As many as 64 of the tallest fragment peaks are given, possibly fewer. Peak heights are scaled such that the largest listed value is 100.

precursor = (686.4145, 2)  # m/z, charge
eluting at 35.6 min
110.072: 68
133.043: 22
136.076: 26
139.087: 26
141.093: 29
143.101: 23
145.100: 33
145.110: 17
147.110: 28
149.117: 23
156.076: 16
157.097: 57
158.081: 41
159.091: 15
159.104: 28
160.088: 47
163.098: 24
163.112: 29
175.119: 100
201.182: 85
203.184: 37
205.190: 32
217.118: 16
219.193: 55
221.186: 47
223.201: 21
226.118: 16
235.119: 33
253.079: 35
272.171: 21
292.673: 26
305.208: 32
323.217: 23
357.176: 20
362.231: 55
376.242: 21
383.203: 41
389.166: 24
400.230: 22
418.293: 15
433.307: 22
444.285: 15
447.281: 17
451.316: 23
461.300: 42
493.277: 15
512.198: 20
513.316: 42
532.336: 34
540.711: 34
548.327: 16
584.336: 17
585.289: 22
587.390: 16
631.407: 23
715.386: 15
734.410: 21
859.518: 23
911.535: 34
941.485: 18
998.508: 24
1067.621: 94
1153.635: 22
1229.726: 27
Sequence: [iTRAQ8plex]-GVAVVELPQR 99%
Modifications: an iTRAQ 8-plex tag on the N-terminus; Formula: C54[13C]7H106N17[15N]O17; Error: -3.2 ppm; Share of listed intensity explained: 22%; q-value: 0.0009; From protein: Nuclear pore complex protein Nup88 (C7M84_016527, A0A423SMQ0); Measured neutral mass: 1370.814 Da; Order not fixed by the main ion series: V5-E6, P8-Q9
Matched peaks: {"y(1) +R": 175.119, "y(3) +PQ": 400.230, "y(4) +L": 513.316, "y(8)": 911.535, "b(1) +[iTRAQ8plex]-G": 362.231, "b(2) +V": 461.300, "b(3) +A": 532.336, "b(4) +V": 631.407, "b(6) +VE": 859.518, "y(3)-NH3": 383.203, "a(2)": 433.307}

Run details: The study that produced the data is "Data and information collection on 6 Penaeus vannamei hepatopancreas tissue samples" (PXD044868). The sample was sourced from Penaeus vannamei. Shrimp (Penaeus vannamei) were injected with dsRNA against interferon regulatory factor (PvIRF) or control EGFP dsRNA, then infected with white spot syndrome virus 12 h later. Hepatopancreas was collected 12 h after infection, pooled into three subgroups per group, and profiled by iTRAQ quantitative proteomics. Conditions of this sample: material: hepatopancreas; treatment: white spot syndrome virus infection; time: 12 h post infection. Protease used: trypsin. The experiment used Q Exactive HF as its mass spectrometer.